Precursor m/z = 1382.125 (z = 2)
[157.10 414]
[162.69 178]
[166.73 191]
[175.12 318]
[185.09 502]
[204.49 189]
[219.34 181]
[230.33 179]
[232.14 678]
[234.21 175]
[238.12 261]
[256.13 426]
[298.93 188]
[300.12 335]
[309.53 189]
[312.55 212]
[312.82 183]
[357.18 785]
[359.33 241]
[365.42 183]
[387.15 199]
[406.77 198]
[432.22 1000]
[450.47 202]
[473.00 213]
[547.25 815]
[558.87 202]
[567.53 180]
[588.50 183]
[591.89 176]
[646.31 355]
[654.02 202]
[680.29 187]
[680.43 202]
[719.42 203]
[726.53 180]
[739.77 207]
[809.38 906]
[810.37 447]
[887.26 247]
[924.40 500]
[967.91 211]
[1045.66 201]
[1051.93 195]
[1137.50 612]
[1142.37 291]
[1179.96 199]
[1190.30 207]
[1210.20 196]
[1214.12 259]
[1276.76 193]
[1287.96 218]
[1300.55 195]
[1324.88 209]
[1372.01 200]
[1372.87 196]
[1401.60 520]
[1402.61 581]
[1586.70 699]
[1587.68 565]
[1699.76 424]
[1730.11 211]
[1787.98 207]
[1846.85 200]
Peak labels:
m/z 175.12: y1
m/z 232.14: y2
m/z 432.22: y4
m/z 547.25: y5
m/z 646.31: y6
m/z 809.38: y7
m/z 924.40: y8
m/z 1137.50: y10
m/z 1401.60: y12
m/z 1586.70: y14
m/z 1699.76: y15
m/z 1846.85: y16
m/z 185.09: b2
m/z 256.13: b3
m/z 357.18: b4
m/z 238.12: b3-H2O
m/z 157.10: a2
m/z 300.12: internal PSD
m/z 387.15: internal PSDS
m/z 1402.61: y12 isotope
Top hit: SPATPSDSSSFLGQTYNVDYVDAEGR
Estimated probability: 99%
Modified residues: none
Elemental formula: C118H175N31O46
Monoisotopic mass: 2762.2307 Da
Bonds covered: 15 of 25
Taxon: Homo sapiens
Precursor neutral mass: 2762.235 Da

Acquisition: The material is from Homo sapiens. Sample details: clinical group: histologically normal; time: adult; material: testis; extract: basic reversed-phase peptide fractionation; method: basic reversed-phase fractionation, LTQ Orbitrap Elite; fraction: 06. Proteins were proteolysed with trypsin. The peptide ions were fragmented by HCD.